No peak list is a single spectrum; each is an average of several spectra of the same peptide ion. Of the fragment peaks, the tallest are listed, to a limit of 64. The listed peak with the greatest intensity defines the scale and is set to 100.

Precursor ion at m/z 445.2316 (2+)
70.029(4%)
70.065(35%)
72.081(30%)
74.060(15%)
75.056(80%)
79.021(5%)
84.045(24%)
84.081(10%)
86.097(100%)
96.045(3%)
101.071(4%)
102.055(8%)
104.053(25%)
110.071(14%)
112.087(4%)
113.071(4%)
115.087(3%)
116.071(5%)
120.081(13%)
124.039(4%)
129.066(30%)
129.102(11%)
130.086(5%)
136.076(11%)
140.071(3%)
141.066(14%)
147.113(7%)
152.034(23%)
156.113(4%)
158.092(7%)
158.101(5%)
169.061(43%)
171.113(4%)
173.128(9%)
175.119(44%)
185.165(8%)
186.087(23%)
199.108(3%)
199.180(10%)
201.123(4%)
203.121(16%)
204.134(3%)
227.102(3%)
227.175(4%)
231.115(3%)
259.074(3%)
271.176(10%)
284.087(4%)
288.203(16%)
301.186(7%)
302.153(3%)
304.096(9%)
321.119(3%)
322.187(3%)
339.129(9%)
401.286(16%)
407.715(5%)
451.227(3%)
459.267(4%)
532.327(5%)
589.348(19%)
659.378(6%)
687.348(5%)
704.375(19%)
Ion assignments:
m/z 175.119: y1 +R
m/z 288.203: y2 +L
m/z 401.286: y3 +L
m/z 532.327: y4 +M
m/z 589.348: y5 +G
m/z 704.375: y6 +N[Deamidated]
m/z 186.087: b2 +GQ
m/z 271.176: y2-NH3
m/z 687.348: y6-NH3
m/z 169.061: b2-NH3
m/z 284.087: b3-NH3
m/z 158.092: a2
m/z 199.180: int. LL-CO
m/z 227.175: int. LL
m/z 302.153: int. GML
m/z 304.096: int. N[Deamidated]GM
m/z 84.045: imm Q-NH3
m/z 86.097: imm L/I
m/z 101.071: imm Q
m/z 104.053: imm M
m/z 112.087: imm R-NH3
Top candidate: GQN[Deamidated]GMLLR, 99%
Chemical formula: C36H64N12O12S | Share of listed intensity explained: 47% | Backbone bonds with an ion: 6 of 7 | From protein: Poly(A) polymerase I (pcnB, P0ABF1) | Protein positions: 140-147 | Order not shown by the fragments: G1-Q2

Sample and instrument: Material from Escherichia coli was analysed. Peptides were fragmented with HCD.